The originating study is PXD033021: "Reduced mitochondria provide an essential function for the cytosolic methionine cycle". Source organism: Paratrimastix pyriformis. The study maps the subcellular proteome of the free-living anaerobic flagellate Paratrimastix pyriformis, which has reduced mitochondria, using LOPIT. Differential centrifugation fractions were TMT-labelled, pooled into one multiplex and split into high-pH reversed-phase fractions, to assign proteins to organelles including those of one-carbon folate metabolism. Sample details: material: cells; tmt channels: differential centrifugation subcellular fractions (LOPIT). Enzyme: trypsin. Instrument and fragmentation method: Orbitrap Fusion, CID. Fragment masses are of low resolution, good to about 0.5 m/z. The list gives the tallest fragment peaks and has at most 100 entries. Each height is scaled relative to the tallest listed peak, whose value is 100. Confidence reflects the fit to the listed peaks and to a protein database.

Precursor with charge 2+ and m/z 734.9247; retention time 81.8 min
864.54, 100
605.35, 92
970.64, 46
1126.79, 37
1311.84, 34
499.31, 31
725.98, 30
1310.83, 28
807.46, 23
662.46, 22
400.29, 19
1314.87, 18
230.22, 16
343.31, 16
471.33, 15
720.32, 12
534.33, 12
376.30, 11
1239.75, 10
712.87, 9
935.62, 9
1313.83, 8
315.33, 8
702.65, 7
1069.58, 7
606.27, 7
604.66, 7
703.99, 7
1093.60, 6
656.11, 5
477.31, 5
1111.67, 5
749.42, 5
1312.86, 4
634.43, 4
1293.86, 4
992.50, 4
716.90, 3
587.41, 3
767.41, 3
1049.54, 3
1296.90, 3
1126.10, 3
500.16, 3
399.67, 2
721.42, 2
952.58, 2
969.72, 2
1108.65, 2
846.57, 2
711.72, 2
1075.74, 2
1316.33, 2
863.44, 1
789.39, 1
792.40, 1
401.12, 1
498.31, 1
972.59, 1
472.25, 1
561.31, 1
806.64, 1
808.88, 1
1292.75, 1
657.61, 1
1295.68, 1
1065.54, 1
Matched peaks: 376.30 y1, 477.31 y2, 534.33 y3, 605.35 y4, 720.32 y5, 807.46 y6, 970.64 y7, 1069.58 y8, 1126.79 y9, 343.31 b1, 400.29 b2, 499.31 b3, 662.46 b4, 749.42 b5, 864.54 b6, 935.62 b7, 992.50 b8, 1093.60 b9, 587.41 y4-H2O, 952.58 y7-H2O, 1108.65 y9-H2O, 846.57 b6-H2O, 315.33 a1, 471.33 a3, 634.43 a4, 725.98 parent-H2O++, 401.12 b2 isotope, 500.16 b3 isotope, 606.27 y4 isotope
Putative peptide: (tmt)-LGVYSDAGTK(tmt) (confidence 99%)
Elemental formula: C60[13C]8H111N13[15N]2O20
Precursor error: +0.7 ppm
Intensity explained: 72%
Bonds covered: 9 of 9
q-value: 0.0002
From protein: Alpha-galactosidase (PAPYR_1006, A0ABQ8UV99)
Position in protein: 104-113
Protein's organism: Paratrimastix pyriformis
Order not fixed by the main ion series: none